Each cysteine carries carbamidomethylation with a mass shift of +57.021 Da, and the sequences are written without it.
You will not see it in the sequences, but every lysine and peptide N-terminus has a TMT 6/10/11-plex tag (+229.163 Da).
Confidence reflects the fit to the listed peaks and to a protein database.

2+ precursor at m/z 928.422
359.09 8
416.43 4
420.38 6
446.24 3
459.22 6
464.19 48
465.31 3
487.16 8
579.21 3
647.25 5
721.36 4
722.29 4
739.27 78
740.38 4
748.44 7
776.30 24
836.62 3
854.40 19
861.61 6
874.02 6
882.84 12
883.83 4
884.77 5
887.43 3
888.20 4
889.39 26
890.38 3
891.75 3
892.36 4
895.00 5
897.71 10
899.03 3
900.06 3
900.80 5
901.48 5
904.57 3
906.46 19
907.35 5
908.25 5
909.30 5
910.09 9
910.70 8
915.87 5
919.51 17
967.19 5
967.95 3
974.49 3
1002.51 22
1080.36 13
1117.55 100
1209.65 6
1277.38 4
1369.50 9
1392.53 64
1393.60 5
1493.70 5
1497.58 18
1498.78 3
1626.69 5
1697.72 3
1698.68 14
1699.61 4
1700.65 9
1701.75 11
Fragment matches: y4 = 464.19, y5 +D = 579.21, y6 +C = 739.27, y7 +D = 854.40, y9 +LL = 1080.36, y11 +CE = 1369.50, y13 +GA = 1497.58, b1 +E = 359.09, b3 +GA = 487.16, b4 +C = 647.25, b5 +E = 776.30, b6 +L = 889.39, b7 +L = 1002.51, b8 +D = 1117.55, b9 +C = 1277.38, b10 +D = 1392.53, b11 +T = 1493.70, y4-18 = 446.24, a3 = 459.22, a5 = 748.44, a7 = 974.49, precursor-18^2 = 919.51, y4 isotope = 465.31, y6 isotope = 740.38, b6 isotope = 890.38, b10 isotope = 1393.60, y13 isotope = 1498.78
Putative peptide: EGACELLDCDTSTR (prob. 99%)
Modifications: only the fixed ones
Chemical formula: C70[13C]4H123N20[15N]O30S2
Theoretical neutral mass: 1854.8291 Da
Share of listed intensity explained: 70%
Bonds covered: 10 of 13
Protein match: Vacuolar protein sorting-associated protein 53 (VPS53, P47061)
Residues: 204-217
Protein's organism: Saccharomyces cerevisiae

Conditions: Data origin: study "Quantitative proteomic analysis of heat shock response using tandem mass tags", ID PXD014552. The biological material was derived from Saccharomyces cerevisiae. Low-resolution MS/MS; allow 0.5 m/z on fragment masses.